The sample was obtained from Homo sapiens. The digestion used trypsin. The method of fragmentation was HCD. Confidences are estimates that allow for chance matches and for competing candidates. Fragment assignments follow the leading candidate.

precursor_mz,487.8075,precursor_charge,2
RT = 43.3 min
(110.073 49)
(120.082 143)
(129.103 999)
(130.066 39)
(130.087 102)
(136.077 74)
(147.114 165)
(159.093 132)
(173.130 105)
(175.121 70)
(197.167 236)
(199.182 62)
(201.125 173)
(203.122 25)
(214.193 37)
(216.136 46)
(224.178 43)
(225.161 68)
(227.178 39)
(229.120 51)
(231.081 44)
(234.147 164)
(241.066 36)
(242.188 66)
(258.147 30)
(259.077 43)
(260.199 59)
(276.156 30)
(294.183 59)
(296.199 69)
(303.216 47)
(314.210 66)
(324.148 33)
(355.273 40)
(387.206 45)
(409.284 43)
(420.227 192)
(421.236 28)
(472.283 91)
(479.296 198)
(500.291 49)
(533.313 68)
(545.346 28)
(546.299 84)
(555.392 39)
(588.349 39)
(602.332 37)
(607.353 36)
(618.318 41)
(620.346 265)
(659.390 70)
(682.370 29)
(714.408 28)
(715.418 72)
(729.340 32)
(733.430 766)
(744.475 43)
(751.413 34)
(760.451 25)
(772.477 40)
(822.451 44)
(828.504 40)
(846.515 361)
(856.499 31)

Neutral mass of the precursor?
M = (m/z − 1.00728) × 2 = 973.600 Da.

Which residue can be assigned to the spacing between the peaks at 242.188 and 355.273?
Spacing 113.085 -> leucine or isoleucine (L/I), residue mass 113.084.

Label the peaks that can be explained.
147.11 y1; 234.15 y2; 420.23 y3; 533.31 y4; 620.35 y5; 733.43 y6; 846.52 y7; 242.19 b2; 355.27 b3; 555.39 b5; 828.50 b7; 129.10 y1-H2O; 130.09 y1-NH3; 216.14 y2-H2O; 602.33 y5-H2O; 715.42 y6-H2O; 224.18 b2-H2O; 225.16 b2-NH3; 214.19 a2; 479.30 precursor-NH3++; 173.13 int IS-CO; 199.18 int II-CO; 201.13 int IS; 227.18 int II; 296.20 int IIS-H2O; 314.21 int IIS; 387.21 int SLW; 500.29 int ISLW; 159.09 imm W

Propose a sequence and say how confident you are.
* KIISLWSK 99%

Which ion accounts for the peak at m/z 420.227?
m/z 420.227 corresponds to y3, i.e. the last 3 residues (WSK), charge 1+.

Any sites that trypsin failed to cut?
Yes; the enzyme missed 1, after K1.

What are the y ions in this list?
y1, y2, y3, y4, y5, y6 and y7.

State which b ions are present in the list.
b2, b3, b5 and b7.